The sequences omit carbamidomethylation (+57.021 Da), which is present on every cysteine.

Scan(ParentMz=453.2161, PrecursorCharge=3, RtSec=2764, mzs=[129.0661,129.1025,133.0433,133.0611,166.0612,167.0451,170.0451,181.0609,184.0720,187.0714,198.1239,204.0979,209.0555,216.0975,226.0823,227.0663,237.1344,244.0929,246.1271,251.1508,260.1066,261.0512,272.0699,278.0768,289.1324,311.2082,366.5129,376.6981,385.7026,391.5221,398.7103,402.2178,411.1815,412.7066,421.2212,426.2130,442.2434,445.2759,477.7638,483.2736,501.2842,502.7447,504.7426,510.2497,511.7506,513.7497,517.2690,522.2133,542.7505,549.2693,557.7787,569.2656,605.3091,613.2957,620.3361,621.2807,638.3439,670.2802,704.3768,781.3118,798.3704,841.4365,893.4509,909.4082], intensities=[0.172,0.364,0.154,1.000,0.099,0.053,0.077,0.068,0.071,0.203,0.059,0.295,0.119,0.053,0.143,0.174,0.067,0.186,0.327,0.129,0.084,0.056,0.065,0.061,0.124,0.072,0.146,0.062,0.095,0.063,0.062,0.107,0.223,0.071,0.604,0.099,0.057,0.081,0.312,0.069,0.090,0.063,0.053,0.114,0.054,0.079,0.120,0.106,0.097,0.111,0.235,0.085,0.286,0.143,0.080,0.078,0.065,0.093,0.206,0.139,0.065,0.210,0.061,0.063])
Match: DQCIHVCKLNA
Confidence in the match: 0.99
Other candidates: -
Formula: C55H92N18O18S2; Explained intensity: 45%; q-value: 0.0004; Protein: F-box-like/WD repeat-containing protein TBL1XR1 (LOC113492719, A0A7E5VCX7); Measured neutral mass: 1356.626 Da; Order not fixed by the main ion series: D1-Q2, K8-L9, N10-A11
Fragment annotation: 133.0433 (immonium C(cam)), 187.0714 (y2-NH3), 204.0979 (y2), 216.0975 (a2), 226.0823 (b2-H2O), 227.0663 (b2-NH3), 244.0929 (b2), 402.2178 (int. CKL), 411.1815 (int. CIH), 412.7066 (y7-NH3^2), 421.2212 (y7^2), 445.2759 (y4), 477.7638 (y8^2), 501.2842 (int. VCKL), 510.2497 (int. CIHV), 549.2693 (y9-NH3^2), 557.7787 (y9^2), 569.2656 (b9-NH3^2), 605.3091 (y5), 613.2957 (y10-NH3^2), 704.3768 (y6), 841.4365 (y7)

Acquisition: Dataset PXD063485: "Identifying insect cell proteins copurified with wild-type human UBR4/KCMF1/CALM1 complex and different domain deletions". Taxon: Trichoplusia ni. Sample conditions: strain: High Five cells; material: purified recombinant human UBR4/KCMF1/CALM1 complex with copurified insect proteins; extract: HisTrap affinity and size-exclusion purification. Protease used: Asp-N. Which instrument and fragmentation? Orbitrap Exploris 480 and HCD.